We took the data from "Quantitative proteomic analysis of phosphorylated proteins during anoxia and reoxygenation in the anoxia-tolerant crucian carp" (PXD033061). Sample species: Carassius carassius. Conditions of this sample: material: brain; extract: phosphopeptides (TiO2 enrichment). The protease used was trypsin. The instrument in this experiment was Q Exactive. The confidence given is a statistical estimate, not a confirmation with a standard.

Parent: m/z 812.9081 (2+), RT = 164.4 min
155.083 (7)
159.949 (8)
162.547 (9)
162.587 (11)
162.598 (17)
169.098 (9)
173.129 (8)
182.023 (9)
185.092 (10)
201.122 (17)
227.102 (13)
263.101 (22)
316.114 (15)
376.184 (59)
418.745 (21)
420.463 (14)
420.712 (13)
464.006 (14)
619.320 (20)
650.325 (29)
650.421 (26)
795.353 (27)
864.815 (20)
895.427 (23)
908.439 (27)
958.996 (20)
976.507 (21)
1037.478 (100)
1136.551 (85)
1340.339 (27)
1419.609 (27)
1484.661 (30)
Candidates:
1) FDLLVELFQDEEK: 99%
Calculated monoisotopic mass: 1623.8032 Da; Error: -1.0 ppm; Explained intensity: 42%; Bond coverage: 6 of 12; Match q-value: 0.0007; From protein: Unconventional myosin-Va (LOC113061820, A0A6P6LTF3); Protein positions: 585-597; Residues the ladder does not order: F1-D2, F8-K13
Fragment annotation:
m/z 263.101: b2
m/z 376.184: b3
m/z 795.353: y6
m/z 908.439: y7
m/z 1037.478: y8
m/z 1136.551: y9